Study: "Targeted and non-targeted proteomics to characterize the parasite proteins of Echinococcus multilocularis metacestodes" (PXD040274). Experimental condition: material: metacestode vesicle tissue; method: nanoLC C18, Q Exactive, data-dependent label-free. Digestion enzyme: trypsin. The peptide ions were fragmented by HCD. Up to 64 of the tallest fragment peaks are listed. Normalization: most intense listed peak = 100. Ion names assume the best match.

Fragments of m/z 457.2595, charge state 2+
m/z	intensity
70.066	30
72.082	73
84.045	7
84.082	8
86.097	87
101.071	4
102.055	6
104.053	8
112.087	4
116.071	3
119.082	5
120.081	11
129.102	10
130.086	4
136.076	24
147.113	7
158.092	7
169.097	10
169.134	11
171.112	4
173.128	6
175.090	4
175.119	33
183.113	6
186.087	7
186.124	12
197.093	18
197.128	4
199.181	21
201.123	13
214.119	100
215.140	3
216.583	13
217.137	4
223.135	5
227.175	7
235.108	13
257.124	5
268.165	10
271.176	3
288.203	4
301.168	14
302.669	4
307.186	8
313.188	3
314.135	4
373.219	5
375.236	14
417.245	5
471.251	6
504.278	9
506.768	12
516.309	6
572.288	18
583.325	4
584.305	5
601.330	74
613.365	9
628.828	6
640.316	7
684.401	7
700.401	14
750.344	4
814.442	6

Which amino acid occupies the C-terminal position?
It is arginine (R).

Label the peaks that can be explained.
175.119	y1 +R
288.203	y2 +I
375.236	y3 +S
504.278	y4 +E
601.330	y5 +P
301.168	y5++
700.401	y6 +V
814.442	y7 +N
214.119	b2 +VN
313.188	b3 +V
158.092	y1-NH3
271.176	y2-NH3
583.325	y5-H2O
584.305	y5-NH3
197.093	b2-NH3
186.124	a2
169.134	int VP-CO
173.128	int SI-CO
183.113	int SI-H2O
197.128	int VP
201.123	int SI
314.135	int PES
70.066	imm(P)
72.082	imm(V)
84.045	imm(E-H2O)
86.097	imm(L/I)
102.055	imm(E)
112.087	imm(R-NH3)

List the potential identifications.
VNVPESIR, firm